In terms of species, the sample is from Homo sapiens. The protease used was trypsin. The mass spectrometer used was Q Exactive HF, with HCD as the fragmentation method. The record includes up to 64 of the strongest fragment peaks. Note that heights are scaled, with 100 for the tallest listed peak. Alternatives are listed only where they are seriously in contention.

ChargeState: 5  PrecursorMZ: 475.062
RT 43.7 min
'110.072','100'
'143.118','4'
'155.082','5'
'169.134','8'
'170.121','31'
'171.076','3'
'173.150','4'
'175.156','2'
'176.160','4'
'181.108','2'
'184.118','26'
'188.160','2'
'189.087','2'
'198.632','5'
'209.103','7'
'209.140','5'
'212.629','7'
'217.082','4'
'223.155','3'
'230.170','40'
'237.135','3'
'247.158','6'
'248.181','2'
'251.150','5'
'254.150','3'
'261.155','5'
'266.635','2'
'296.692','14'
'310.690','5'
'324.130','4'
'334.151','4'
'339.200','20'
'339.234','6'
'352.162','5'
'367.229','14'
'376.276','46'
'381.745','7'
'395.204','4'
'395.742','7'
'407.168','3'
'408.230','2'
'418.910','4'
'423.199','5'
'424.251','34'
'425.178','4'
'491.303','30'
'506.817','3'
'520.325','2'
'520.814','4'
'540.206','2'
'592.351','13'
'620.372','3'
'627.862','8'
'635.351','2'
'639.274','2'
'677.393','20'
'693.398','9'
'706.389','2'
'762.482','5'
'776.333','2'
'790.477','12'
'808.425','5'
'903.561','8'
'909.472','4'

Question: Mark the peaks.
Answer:
y1 +K(+229.16): 376.276
y2 +D: 491.303
y3 +T: 592.351
y4 +T: 693.398
y5 +D: 808.425
y6 +T: 909.472
b1 +(+229.16)-H: 367.229
b1²⁺: 184.118
b2 +G: 424.251
b2²⁺: 212.629
b3²⁺ +P: 261.155
b4 +V: 620.372
b4²⁺: 310.690
b5 +G: 677.393
b5²⁺: 339.200
b6 +L: 790.477
b6²⁺: 395.742
b7 +L: 903.561
b8²⁺ +H: 520.814
b10²⁺ +VD: 627.862
b10³⁺: 418.910
a1: 339.234
a6: 762.482
int(GP): 155.082
int(AH-CO): 181.108
int(TD-CO): 189.087
int(AH): 209.103
int(HV-CO): 209.140
int(TD): 217.082
int(LH-CO): 223.155
int(HV): 237.135
int(LH): 251.150
int(GPV): 254.150
int(DAH): 324.130
int(HVD): 352.162
int(HVDA): 423.199
int(DAHT): 425.178
imm H: 110.072
whole tag: 230.170

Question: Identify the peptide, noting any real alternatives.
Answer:
#1 (+229.16)-HGPVGLLHVDAHTDTTDK(+229.16) (near certain, 99%)

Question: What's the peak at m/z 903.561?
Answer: m/z 903.561 is identified as b7, representing the first 7 residues (HGPVGLL), charge 1+.

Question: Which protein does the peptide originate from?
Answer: Guanidino acid hydrolase, mitochondrial (AGMAT, Q9BSE5), residues 176 to 193.

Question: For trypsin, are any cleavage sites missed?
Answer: No, none.